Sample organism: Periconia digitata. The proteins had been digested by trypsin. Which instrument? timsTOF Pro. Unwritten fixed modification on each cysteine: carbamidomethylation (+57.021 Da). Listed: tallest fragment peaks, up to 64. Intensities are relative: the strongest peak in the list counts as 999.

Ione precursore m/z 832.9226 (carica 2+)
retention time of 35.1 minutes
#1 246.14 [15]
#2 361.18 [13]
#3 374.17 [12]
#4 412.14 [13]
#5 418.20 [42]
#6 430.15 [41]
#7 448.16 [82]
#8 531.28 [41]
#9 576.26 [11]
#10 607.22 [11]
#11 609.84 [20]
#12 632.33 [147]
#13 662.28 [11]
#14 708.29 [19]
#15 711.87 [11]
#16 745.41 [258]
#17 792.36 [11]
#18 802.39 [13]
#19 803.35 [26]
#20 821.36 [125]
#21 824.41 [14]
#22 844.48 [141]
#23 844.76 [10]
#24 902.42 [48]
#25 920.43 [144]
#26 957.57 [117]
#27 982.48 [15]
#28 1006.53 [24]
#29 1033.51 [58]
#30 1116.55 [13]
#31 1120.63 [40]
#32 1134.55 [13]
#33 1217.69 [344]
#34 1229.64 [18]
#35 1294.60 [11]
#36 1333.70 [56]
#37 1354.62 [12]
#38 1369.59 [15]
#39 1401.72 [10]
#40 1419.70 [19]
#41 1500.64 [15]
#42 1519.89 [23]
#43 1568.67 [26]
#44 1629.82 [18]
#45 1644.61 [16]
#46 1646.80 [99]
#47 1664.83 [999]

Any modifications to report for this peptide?
No, none.

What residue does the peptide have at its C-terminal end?
Arginine (R).

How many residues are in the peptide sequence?
Residues: 16.

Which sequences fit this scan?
{"SGTSDPYLVLTLGDAR": "high, 99%"}

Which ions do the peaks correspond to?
{"1664.83": "parent", "1217.69": "y11", "745.41": "y7", "632.33": "y6", "920.43": "b9", "844.48": "y8", "821.36": "b8", "957.57": "y9", "448.16": "b5", "1033.51": "b10", "902.42": "b9-H2O", "418.20": "y4", "531.28": "y5", "430.15": "b5-H2O", "1120.63": "y10", "803.35": "b8-H2O", "708.29": "b7", "1419.70": "b14", "1229.64": "b12-H2O", "824.41": "parent-NH3++", "1134.55": "b11", "361.18": "y3", "1116.55": "b11-H2O", "1401.72": "y13-H2O"}

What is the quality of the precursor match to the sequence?
Theoretical m/z = 832.9281, thus error = -6.6 ppm.

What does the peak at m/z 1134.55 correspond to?
The peak at m/z 1134.55 comes from b11, that is, the first 11 residues (SGTSDPYLVLT), charge 1+.